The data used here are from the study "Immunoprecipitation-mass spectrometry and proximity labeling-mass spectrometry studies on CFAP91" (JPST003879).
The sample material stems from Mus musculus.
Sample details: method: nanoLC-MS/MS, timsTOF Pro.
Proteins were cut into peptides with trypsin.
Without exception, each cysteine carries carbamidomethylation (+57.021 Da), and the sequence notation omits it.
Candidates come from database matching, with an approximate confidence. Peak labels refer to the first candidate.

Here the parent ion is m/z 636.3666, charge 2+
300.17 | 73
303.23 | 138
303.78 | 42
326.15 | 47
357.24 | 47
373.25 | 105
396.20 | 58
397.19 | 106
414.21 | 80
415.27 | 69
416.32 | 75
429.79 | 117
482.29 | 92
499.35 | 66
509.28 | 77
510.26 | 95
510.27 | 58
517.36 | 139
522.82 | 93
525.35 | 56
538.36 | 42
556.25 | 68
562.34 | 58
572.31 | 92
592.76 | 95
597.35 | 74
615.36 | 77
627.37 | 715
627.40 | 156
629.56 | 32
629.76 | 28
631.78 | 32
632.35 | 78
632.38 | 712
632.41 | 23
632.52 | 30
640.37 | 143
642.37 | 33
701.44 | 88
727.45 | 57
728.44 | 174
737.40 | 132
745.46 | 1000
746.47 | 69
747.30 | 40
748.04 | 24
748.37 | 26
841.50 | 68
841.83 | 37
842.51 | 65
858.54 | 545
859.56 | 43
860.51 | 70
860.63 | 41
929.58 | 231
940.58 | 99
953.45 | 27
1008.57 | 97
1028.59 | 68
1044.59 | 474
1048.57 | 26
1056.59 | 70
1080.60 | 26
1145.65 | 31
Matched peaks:
ion	m/z
y5	632.38
y6 +I	745.46
y7 +L	858.54
y8 +A	929.58
y9 +D	1044.59
b6	640.37
y6-H2O	727.45
y6-NH3	728.44
b5-NH3	510.26
b10-NH3	1080.60
precursor-H2O++	627.37
Sequence: QVDALIDTIKR (very strong)
Elemental formula: C55H98N16O18; Calculated monoisotopic mass: 1270.7245 Da; Mass error: -4.6 ppm; Bonds covered: 5 of 10; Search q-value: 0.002; Source protein: Unconventional myosin-XVIIIa (Myo18a, Q9JMH9); Protein's organism: Mus musculus; Measured neutral mass: 1270.719 Da; Cleavage: one end was not made by the enzyme; Order not shown by the fragments: Q1-V2, D7-R11